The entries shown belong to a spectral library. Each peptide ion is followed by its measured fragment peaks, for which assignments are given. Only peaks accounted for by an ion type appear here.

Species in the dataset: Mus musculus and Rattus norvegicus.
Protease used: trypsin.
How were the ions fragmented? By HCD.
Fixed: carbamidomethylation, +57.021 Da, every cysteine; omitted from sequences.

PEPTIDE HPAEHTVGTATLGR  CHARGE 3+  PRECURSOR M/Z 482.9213
110.072 <1000> "Imm-H"
158.092 <52> "y1-17"
169.098 <40> "int(PA)"
173.129 <97> "int(TV-28)"
175.120 <167> "y1"
201.124 <70> "int(TV)"
235.121 <113> "b2"
267.111 <63> "int(EH)"
286.632 <162> "b5^2"
288.147 <51> "b3-18"
298.139 <38> "int(PAE)"
328.152 <188> "b6-18^2"
337.159 <153> "b6^2"
345.224 <78> "y3"
417.190 <38> "b4-18"
435.199 <128> "b4"
446.272 <112> "y4"
497.775 <92> "y10-18^2"
517.308 <104> "y5"
562.298 <54> "y11-18^2"
572.259 <71> "b5"
618.360 <91> "y6"
646.345 <101> "y13-18^2"
655.347 <100> "y13^2"
657.370 <83> "y7-18"
675.381 <666> "y7"
756.437 <39> "y8-18"
774.446 <225> "y8"
875.497 <98> "y9"
Confidence: high

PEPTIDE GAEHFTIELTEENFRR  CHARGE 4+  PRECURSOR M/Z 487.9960
101.072 <177> "a2"
102.056 <362> "Imm-E"
110.072 <491> "Imm-H"
112.088 <104> "Imm-R-17"
120.081 <547> "Imm-F"
129.067 <126> "b2"
175.120 <558> "y1"
187.145 <222> "int(TI-28)"
197.129 <259> "int(TI-18)"
203.103 <154> "int(TE-28)"
215.140 <293> "int(TI)"
231.098 <93> "int(TE)"
243.135 <161> "int(IE)"
249.099 <163> "int(EH-18)"
267.110 <243> "int(EH)"
285.137 <91> "int(HF)"
296.670 <173> "y4^2"
361.193 <312> "y5^2"
395.168 <190> "b4"
425.712 <286> "y6^2"
461.265 <114> "y3-17"
467.724 <82> "y7-17^2"
476.238 <1000> "y7^2"
514.243 <114> "a5"
532.781 <914> "y8^2"
542.236 <156> "b5"
575.303 <158> "y4-17"
588.297 <503> "y9-18^2"
597.300 <813> "y9^2"
615.287 <97> "a6"
625.275 <350> "b6-18"
643.285 <571> "b6"
653.839 <91> "y10^2"
704.357 <206> "y11^2"
738.358 <137> "b7-18"
756.367 <136> "b7"
833.387 <108> "y6-17"
885.406 <104> "b8"
934.438 <146> "y7-17"
Confidence: high